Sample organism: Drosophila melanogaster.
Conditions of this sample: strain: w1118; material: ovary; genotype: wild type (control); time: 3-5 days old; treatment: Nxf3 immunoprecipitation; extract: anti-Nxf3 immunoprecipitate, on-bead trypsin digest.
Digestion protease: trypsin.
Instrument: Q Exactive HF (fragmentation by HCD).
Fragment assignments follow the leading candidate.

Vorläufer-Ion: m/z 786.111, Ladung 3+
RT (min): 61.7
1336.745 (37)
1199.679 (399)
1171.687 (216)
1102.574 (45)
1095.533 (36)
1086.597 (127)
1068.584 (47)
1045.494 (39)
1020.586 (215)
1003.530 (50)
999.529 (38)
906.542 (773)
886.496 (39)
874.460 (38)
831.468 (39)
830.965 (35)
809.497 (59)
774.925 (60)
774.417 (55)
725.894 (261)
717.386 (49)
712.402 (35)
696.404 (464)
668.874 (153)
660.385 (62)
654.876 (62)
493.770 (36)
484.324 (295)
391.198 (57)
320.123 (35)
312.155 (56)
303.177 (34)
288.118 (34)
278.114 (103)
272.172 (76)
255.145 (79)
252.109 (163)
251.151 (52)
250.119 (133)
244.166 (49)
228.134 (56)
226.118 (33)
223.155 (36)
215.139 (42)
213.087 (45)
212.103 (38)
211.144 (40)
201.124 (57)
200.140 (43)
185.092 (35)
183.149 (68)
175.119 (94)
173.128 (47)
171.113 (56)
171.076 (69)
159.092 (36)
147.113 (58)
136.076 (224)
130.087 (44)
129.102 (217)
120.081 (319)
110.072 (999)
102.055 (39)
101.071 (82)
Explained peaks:
y1	175.12
y2	272.17
y4	484.32
y6	696.40
y7	809.50
y8	906.54
y9	1020.59
b2	278.11
b3	391.20
b5	660.39
b9	1086.60
b10	1199.68
b11	1336.75
b11++	668.87
b12++	725.89
b13++	774.42
b14++	830.97
y2-NH3	255.15
b9-H2O	1068.58
b12-NH3++	717.39
a2	250.12
a10	1171.69
internal-LS-CO	173.13
internal-PL-CO	183.15
internal-PD-CO	185.09
internal-LS	201.12
internal-PL	211.14
internal-NP	212.10
internal-PD	213.09
internal-LH-CO	223.16
internal-LH	251.15
internal-HN	252.11
internal-PDV	312.16
imm E	102.06
imm H	110.07
imm Y	136.08
b13++ iso1	774.93
b14++ iso1	831.47
Peptide call: NYILRPELSLHNPLPDVLPR
Probability: 99%
Alternatives: none found
Calculated monoisotopic mass: 2355.3063 Da
Share of listed intensity explained: 78%
Cleavages seen: 12 of 19
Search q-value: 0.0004
Protein match: Putative helicase Ski2 (tst, Q9BI21)
Location: 15-34